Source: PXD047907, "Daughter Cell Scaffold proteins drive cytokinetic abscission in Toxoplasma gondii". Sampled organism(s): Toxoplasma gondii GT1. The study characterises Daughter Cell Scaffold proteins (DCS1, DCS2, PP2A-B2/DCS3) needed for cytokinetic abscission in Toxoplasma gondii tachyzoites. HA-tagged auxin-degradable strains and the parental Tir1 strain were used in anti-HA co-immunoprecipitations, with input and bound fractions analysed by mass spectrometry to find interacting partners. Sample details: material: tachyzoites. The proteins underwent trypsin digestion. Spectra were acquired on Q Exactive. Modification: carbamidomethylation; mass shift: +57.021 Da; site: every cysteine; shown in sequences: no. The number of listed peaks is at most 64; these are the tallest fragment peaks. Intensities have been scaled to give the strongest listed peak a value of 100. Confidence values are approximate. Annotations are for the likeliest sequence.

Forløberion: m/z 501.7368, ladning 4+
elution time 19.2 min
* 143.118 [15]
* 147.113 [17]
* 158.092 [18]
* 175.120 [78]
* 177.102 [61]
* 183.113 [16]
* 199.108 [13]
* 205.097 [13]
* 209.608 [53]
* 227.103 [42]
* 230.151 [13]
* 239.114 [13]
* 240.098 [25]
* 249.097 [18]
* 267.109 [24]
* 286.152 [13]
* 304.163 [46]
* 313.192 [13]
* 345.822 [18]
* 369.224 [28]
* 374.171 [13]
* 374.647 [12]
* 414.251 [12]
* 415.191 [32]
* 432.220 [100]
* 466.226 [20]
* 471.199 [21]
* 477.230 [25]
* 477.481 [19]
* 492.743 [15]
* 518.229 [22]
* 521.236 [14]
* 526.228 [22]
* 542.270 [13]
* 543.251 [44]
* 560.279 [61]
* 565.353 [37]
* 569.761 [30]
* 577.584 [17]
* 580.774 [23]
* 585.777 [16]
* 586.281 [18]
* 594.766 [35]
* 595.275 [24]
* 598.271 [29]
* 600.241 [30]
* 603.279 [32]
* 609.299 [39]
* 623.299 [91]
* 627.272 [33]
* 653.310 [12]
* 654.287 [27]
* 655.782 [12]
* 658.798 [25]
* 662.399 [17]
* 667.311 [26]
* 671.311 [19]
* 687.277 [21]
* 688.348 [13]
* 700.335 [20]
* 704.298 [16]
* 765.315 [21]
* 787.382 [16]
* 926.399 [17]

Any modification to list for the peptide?
None to report.

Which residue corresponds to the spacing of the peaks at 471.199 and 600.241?
The two peaks differ by 129.042; this matches glutamate (E), residue mass 129.043.

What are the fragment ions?
175.120: y(1)
304.163: y(2)
432.220: y(3)
560.279: y(4)
688.348: y(5)
595.275: y(9)(2+)
205.097: b(2)
471.199: b(4)
600.241: b(5)
687.277: b(6)
521.236: b(9)(2+)
594.766: b(10)(2+)
658.798: b(11)(2+)
158.092: y(1)-17
286.152: y(2)-18
415.191: y(3)-17
542.270: y(4)-18
543.251: y(4)-17
671.311: y(5)-17
586.281: y(9)-18(2+)
177.102: a(2)
199.108: internal-PE-28
227.103: internal-PE
239.114: internal-EH-28
249.097: internal-EH-18
267.109: internal-EH
374.171: internal-PEF

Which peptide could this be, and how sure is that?
GFEHESKPEFQQQQER
How sure: 99%
Other possibilities: none found

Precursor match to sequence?
Computed m/z 501.7356, giving +2.4 ppm error.